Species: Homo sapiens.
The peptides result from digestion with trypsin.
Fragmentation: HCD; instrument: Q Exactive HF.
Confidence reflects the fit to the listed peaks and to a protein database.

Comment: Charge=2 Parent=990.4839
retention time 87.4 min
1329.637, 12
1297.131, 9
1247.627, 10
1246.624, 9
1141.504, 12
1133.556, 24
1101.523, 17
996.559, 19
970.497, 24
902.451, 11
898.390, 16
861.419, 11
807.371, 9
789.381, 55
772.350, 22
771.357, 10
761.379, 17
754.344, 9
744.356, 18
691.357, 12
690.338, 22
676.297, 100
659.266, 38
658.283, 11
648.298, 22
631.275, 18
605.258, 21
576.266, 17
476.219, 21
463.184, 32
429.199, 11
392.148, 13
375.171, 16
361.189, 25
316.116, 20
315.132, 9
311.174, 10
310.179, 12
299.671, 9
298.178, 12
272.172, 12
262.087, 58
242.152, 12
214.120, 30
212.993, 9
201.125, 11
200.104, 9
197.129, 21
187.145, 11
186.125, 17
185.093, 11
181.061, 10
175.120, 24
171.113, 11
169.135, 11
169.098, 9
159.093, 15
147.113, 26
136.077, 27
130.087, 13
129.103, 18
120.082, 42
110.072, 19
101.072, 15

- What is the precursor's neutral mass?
  The neutral mass is 1978.953 Da, from (m/z − 1.00728) × 2.

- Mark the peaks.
  101.072 [Q immonium]; 120.082 [F immonium]; 129.103 [y1-H2O+]; 130.087 [y1-NH3+]; 136.077 [Y immonium]; 147.113 [y1+]; 262.087 [b2+]; 310.179 [y2+]; 311.174 [b3-CH4SO+]; 375.171 [b3+]; 476.219 [b4+]; 605.258 [b5+]; 744.356 [y12-NH3++]; 970.497 [y8+]; 1133.556 [y9+]; 1246.624 [y10+]; 1247.627 [y10+ M+1]

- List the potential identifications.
  NM(ox)LTEELYGNTFQLYK - secure

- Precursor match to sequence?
  The error is +9.4 ppm, given a calculated m/z of 990.4746.

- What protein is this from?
  Pumilio homolog 3 (PUM3, Q15397), residues 269 to 284.